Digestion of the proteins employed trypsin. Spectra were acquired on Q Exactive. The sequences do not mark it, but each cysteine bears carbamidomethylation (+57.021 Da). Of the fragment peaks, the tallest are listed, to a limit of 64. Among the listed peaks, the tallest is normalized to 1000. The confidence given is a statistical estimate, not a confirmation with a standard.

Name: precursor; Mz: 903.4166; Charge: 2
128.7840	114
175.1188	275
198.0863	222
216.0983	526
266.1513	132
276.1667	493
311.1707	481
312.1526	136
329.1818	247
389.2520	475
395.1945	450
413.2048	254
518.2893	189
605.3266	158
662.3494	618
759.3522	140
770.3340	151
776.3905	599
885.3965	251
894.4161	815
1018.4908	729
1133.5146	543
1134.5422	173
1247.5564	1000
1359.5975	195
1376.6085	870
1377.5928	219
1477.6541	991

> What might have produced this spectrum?
QSLTENDNQNGSELTR, probability 99%

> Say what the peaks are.
y1 175.1188, b2-H2O 198.0863, b2 216.0983, y2 276.1667, b3-H2O 311.1707, b3-NH3 312.1526, b3 329.1818, y3 389.2520, b4-NH3 413.2048, y4 518.2893, y5 605.3266, y6 662.3494, b7-H2O 770.3340, y7 776.3905, precursor-H2O^2+ 894.4161, y9 1018.4908, y10 1133.5146, y11 1247.5564, y12 1376.6085, y13 1477.6541

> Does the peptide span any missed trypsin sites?
Missed sites: 0.

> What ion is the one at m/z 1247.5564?
Peak at m/z 1247.5564, assigned y11: the last 11 residues (NDNQNGSELTR), charge 1+.

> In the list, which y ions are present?
y1, y2, y3, y4, y5, y6, y7, y9, y10, y11, y12 and y13.